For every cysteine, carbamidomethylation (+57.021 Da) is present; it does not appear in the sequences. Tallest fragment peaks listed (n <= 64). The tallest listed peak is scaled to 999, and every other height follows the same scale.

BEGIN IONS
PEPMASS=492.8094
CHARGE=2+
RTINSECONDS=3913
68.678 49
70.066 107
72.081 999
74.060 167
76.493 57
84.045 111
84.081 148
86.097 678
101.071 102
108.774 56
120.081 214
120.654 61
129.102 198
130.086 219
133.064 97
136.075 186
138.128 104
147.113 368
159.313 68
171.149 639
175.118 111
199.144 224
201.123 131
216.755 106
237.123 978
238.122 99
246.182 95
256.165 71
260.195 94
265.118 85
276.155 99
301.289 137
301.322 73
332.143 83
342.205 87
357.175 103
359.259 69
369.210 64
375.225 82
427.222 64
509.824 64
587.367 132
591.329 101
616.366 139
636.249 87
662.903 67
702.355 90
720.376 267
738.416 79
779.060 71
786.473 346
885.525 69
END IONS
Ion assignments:
- y1, 147.113
- y2, 260.195
- y3, 375.225
- y5, 616.366
- y7, 786.473
- b2, 199.144
- b3, 256.165
- y1-H2O, 129.102
- y1-NH3, 130.086
- a2, 171.149
- internal-IQD, 357.175
- immonium V, 72.081
- immonium Q-NH3, 84.045
- immonium K-NH3, 84.081
- immonium L/I, 86.097
- immonium Q, 101.071
What it could be: {"VVGLIQDLK": 0.99}
PTMs: none; Elemental formula: C45H81N11O13; Calculated mass: 983.6015 Da; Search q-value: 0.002; Taxon: Homo sapiens; Measured neutral mass: 983.604 Da; Order not fixed by the main ion series: I5-Q6

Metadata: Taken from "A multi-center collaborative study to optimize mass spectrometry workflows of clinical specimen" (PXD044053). Origin (species): Homo sapiens. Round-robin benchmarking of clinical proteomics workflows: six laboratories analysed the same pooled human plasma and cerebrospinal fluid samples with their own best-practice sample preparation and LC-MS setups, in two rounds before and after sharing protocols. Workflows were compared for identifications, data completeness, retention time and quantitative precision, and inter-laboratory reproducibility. The protease used was trypsin. Ion dissociation was performed by HCD.